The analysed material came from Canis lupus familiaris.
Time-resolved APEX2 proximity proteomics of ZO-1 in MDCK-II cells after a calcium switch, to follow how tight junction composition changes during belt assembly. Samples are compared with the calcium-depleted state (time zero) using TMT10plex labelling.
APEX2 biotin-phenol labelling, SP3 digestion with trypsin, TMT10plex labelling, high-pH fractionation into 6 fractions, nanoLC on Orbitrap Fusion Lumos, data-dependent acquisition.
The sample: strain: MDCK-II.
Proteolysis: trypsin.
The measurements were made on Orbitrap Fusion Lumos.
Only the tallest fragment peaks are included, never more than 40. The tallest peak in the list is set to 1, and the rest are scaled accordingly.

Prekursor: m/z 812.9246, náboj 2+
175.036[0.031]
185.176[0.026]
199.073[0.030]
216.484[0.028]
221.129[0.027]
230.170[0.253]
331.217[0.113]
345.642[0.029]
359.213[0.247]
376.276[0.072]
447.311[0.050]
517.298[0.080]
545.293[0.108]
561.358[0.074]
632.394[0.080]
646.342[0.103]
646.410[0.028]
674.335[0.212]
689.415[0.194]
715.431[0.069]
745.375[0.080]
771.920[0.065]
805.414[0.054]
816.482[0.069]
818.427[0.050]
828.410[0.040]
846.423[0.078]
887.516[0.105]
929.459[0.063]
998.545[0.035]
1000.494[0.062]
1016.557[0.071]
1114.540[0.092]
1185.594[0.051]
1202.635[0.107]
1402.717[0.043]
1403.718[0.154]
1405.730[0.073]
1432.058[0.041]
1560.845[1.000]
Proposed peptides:
#1 (tmt)-EWEATM(ox)ANAK(tmt), 0.99
PTMs: a TMT 6/10/11-plex tag on the N-terminus, oxidation on M6 and a TMT 6/10/11-plex tag on K10
Calculated mass: 1623.8332 Da
Precursor mass error: +0.9 ppm
Share of listed intensity explained: 54%
Cleavages seen: 9 of 9
Source protein: LIM domain 7 (LMO7, A0A8C0QLF0)
Order taken from the database: none
Peak annotations: 230.170 cleaved tag, 331.217 a1, 359.213 b1, 376.276 y1, 447.311 y2, 517.298 a2, 545.293 b2, 561.358 y3, 632.394 y4, 646.342 a3, 674.335 b3, 715.431 y5-CH4SO, 745.375 b4, 816.482 y6-CH4SO, 818.427 a5, 828.410 b5-H2O, 846.423 b5, 887.516 y7-CH4SO, 929.459 b6-CH4SO, 1000.494 b7-CH4SO, 1016.557 y8-CH4SO, 1114.540 b8-CH4SO, 1202.635 y9-CH4SO